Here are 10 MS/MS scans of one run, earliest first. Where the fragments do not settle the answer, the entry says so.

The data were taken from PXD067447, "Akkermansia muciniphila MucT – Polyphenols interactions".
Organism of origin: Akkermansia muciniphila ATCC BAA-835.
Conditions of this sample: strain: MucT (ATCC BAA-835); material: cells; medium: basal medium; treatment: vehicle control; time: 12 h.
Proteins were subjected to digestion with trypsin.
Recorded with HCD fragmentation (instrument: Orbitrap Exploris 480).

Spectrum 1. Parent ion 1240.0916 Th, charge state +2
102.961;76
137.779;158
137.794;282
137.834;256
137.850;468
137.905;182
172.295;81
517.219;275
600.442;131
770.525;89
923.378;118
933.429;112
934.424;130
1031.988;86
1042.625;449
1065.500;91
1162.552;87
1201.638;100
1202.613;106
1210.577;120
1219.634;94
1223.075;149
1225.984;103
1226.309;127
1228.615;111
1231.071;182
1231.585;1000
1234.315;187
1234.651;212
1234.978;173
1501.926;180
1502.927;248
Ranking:
* MRNDYNEQVQKENNAKAEAAR: tentative
Annotation: 517.22: b4; 923.38: b7; 1201.64: y11; 1231.07: parent-H2O^2; 1231.59: parent-NH3^2

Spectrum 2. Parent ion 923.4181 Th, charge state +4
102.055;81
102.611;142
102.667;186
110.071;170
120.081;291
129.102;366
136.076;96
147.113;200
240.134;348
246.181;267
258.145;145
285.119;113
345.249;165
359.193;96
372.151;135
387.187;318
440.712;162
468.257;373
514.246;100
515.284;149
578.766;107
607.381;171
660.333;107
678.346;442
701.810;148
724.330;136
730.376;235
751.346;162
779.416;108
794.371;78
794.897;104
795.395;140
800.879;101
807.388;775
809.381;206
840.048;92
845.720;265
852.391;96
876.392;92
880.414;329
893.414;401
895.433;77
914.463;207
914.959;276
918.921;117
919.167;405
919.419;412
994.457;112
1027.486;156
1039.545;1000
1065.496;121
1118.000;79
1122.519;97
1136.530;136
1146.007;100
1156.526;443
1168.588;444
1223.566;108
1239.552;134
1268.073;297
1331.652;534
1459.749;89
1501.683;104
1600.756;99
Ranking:
* RPVDPEDAFEPFGWEKNNDSHSAATPSHSISHE: good
Order taken from the database: R1-D4, P5-D7, P11-F12, G13-D19, S20-H21, P26-I30, H32-E33
Annotation: 102.06: E immonium; 110.07: H immonium; 120.08: F immonium; 285.12: y2; 372.15: y3; 440.71: b8^2; 468.26: b4; 514.25: b9^2; 578.77: b10^2; 724.33: y14^2; 809.38: b7; 845.72: y23^3; 852.39: b22^3; 880.41: b8; 893.41: y8; 918.92: parent-H2O^4; 919.17: parent-NH3^4; 919.42: parent-NH3^4+i; 994.46: y9; 1027.49: b9; 1065.50: y10; 1122.52: b19^2; 1136.53: y11; 1146.01: y21^2; 1156.53: b10; 1223.57: y12; 1268.07: y23^2
Probably co-isolated: GSLEKYEPYGDYVVVK, 2+, precursor 923.47. Ions: 147.11: y1; 246.18: y2; 258.15: b3; 345.25: y3; 387.19: b4; 515.28: b5; 607.38: y5; 678.35: b6; 807.39: b7; 1039.55: y9; 1168.59: y10; 1239.55: b11; 1331.65: y11; 1459.75: y12; 1501.68: b13; 1600.76: b14

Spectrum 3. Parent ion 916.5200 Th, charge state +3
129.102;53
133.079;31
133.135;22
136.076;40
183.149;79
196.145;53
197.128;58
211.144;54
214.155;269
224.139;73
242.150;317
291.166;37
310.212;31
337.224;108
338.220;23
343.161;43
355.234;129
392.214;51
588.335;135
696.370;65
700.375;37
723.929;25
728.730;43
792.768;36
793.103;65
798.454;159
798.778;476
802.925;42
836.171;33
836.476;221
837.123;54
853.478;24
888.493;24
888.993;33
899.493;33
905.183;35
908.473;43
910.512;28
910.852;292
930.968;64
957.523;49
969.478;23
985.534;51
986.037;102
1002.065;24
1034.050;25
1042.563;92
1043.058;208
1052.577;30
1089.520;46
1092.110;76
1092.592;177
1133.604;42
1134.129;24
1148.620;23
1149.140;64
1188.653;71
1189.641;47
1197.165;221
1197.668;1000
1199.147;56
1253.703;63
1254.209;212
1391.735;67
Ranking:
* QILPIVNGHAMQPLRLYSKPVTSGK: good
Order taken from the database: Q1-I2, I5-V6, G8-H9, A10-P13, L14-K19, P20-V21, S23-K25
Annotation: 129.10: y1-H2O; 136.08: Y immonium; 214.16: a2; 224.14: b2-H2O; 242.15: b2; 291.17: y3; 310.21: int(PIV); 337.22: b3-H2O; 355.23: b3; 392.21: y4; 588.34: y6; 700.38: b13^2; 888.49: y16^2; 888.99: y16^2+i; 910.51: parent-H2O^3; 910.85: parent-NH3^3; 985.53: y18^2; 986.04: y18^2+i; 1034.05: y19-NH3^2; 1042.56: y19^2; 1043.06: y19^2+i; 1148.62: y21^2; 1188.65: y22-NH3^2; 1197.17: y22^2; 1253.70: y23^2

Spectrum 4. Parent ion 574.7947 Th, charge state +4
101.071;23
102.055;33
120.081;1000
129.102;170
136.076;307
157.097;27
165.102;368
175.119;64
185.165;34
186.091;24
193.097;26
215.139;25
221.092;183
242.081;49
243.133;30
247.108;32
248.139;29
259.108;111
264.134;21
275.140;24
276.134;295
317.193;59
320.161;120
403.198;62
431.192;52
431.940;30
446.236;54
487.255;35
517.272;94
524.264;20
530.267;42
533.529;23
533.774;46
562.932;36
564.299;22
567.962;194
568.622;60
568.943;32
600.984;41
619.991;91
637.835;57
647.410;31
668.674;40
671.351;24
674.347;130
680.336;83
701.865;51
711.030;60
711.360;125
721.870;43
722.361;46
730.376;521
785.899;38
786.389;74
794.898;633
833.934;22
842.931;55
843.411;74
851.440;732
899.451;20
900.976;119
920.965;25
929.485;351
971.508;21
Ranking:
* FQYGVLEGQFRKYYAEAAR: firm
Order taken from the database: F1-Q2, R11-Y13
Annotation: 101.07: Q immonium; 102.06: E immonium; 120.08: F immonium; 129.10: int(GV-CO); 136.08: Y immonium; 157.10: int(GV); 175.12: y1; 193.10: int(YG-CO); 215.14: int(LE-CO); 221.09: int(YG); 243.13: int(LE); 248.14: a2; 259.11: b2-NH3; 276.13: b2; 317.19: y3; 320.16: int(YGV); 446.24: y4; 487.26: y12^3; 517.27: y5; 530.27: y13^3; 564.30: y9^2; 567.96: y14^3; 600.98: y15^3; 619.99: y16^3; 637.84: y10^2; 674.35: y17^3; 680.34: y6; 701.87: y11^2; 730.38: y12^2; 785.90: y13-H2O^2; 786.39: y13-NH3^2; 794.90: y13^2; 842.93: y14-NH3^2; 851.44: y14^2; 900.98: y15^2; 920.97: y16-NH3^2; 929.49: y16^2

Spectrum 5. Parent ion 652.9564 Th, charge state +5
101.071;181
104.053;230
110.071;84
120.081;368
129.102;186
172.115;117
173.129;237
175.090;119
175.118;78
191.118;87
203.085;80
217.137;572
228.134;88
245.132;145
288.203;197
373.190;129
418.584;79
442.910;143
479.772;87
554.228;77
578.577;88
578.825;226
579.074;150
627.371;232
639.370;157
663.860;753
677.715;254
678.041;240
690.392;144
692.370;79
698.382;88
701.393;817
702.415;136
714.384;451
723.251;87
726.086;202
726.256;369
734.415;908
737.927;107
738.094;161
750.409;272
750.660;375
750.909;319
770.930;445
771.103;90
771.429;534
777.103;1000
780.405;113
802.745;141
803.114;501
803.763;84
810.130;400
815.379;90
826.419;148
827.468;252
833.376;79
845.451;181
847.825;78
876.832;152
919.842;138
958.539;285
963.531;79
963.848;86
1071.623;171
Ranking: no confident match

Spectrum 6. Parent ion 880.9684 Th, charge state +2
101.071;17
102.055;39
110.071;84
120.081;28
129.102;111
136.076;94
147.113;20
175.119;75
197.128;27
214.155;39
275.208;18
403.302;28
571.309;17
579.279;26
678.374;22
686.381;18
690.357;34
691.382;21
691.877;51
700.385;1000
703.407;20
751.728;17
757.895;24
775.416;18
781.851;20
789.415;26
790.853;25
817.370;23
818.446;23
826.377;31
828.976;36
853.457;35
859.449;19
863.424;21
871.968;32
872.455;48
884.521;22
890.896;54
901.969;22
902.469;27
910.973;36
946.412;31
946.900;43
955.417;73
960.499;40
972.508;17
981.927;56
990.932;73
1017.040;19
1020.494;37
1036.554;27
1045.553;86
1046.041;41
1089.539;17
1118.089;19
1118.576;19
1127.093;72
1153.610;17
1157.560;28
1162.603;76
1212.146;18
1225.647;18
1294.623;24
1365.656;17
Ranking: none found

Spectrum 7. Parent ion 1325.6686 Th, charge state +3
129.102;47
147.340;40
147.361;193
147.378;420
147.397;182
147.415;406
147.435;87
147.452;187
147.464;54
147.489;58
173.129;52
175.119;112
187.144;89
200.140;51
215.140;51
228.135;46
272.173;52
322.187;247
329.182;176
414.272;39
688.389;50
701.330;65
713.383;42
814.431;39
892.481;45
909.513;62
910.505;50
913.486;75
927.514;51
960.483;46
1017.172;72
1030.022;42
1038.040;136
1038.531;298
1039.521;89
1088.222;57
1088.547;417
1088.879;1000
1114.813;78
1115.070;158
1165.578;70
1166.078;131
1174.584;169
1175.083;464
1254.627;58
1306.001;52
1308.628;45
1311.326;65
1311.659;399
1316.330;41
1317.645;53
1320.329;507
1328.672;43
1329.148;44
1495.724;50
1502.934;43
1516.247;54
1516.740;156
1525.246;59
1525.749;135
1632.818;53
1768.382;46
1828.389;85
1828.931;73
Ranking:
* TINIGVDTLPMFPLDASDRNRTSPFAFTGNKFEFR: good
Order taken from the database: T1-I2, I4-D7, P10-D15, A16-D18, R19-E33
Annotation: 175.12: y1; 187.14: a2; 215.14: b2; 322.19: y2; 329.18: b3; 713.38: b7; 814.43: b8; 909.51: b9-H2O; 927.51: b9; 1038.04: y17^2; 1165.58: y20-H2O^2; 1166.08: y20-NH3^2; 1174.58: y20^2; 1175.08: y20^2+i

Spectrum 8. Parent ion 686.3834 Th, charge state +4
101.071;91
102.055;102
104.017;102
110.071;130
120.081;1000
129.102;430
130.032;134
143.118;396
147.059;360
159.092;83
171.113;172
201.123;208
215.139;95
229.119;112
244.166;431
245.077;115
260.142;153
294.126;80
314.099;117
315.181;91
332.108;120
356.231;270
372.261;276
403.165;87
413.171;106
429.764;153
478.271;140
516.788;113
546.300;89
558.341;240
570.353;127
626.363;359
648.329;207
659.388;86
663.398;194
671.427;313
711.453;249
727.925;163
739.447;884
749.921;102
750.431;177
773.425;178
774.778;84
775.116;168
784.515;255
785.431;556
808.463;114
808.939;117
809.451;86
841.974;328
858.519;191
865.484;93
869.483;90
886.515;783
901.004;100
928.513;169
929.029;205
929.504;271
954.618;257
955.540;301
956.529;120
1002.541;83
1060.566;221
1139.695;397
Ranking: no peptide assigned

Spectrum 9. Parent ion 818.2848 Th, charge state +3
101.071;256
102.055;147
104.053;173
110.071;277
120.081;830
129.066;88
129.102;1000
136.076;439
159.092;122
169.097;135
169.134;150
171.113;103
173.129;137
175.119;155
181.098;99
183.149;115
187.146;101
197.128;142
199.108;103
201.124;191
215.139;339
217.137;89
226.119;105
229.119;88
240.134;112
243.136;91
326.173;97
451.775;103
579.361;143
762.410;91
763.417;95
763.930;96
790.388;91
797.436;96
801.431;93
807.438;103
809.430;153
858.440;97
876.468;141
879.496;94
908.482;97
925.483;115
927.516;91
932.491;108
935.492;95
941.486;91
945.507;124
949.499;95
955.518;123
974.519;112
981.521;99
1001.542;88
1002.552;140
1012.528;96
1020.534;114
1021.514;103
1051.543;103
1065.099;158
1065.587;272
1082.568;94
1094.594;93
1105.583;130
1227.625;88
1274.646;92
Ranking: no confident match

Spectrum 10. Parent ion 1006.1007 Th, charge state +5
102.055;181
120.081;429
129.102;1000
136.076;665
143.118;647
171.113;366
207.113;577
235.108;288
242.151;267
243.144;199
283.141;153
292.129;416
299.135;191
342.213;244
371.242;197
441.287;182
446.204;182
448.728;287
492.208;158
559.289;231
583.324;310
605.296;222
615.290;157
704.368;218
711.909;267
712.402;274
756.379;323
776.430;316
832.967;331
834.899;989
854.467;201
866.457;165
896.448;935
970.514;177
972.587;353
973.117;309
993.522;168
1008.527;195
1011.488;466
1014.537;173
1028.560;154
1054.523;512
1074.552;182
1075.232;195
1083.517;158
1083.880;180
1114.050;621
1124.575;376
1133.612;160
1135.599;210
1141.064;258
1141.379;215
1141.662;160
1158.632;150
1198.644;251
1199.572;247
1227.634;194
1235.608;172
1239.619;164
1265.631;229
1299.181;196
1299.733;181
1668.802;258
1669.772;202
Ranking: no confident match